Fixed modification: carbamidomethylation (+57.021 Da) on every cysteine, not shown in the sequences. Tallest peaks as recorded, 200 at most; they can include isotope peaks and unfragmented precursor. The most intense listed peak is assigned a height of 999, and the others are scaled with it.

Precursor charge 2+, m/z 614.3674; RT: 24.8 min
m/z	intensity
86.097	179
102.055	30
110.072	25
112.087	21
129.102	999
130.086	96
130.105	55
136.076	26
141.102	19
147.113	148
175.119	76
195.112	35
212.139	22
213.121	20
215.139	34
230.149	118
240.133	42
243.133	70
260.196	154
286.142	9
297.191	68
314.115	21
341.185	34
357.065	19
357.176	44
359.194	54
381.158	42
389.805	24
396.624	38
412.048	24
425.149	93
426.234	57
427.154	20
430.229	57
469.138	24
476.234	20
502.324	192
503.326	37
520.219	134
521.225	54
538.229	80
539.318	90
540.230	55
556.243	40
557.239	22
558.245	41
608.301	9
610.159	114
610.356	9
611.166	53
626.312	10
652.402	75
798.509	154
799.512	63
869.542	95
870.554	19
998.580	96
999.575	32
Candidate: TKEAPAKEILK [very strong]
Molecular formula: C55H98N14O17
Theoretical neutral mass: 1226.7234 Da
Error: -2.6 ppm
Intensity explained: 69%
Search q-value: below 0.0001
Residues the ladder does not order: T1-K2, P5-K7, E8-I9
Assigned peaks: Imm-L/I (86.10), Imm-E (102.06), y1-H2O (129.10), y1-NH3 (130.09), y1-H2O+i (130.11), y1 (147.11), b2-H2O (212.14), b2-NH3 (213.12), b2 (230.15), int APA (240.13), y2 (260.20), int PAK (297.19), b3-H2O (341.19), b3 (359.19), int KEAP (426.23), b4 (430.23), y4 (502.32), y4+i (503.33), int PAKEI (539.32), int PAKEIL (652.40), y7 (798.51), y7+i (799.51), y8 (869.54), y9 (998.58), y9+i (999.58)

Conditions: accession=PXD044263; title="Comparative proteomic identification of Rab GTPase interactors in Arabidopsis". The sample was obtained from Arabidopsis thaliana. Liquid-grown seedling roots treated with NAA; DTSSP crosslinking, microsome solubilisation in CHAPS, anti-GFP magnetic bead co-IP; short SDS-PAGE, in-gel trypsin digestion; C18 nanoLC 60 min gradient, Q Exactive HF, top-12 HCD. Sample conditions: strain: Col-0; material: roots; treatment: naphthyl acetic acid; dose: 5 µM; time: 3 days after treatment (17 days growth); medium: 0.3x Murashige and Skoog, 1% sucrose, liquid; extract: anti-GFP co-immunoprecipitation of crosslinked microsomes. Protein digestion was performed with trypsin.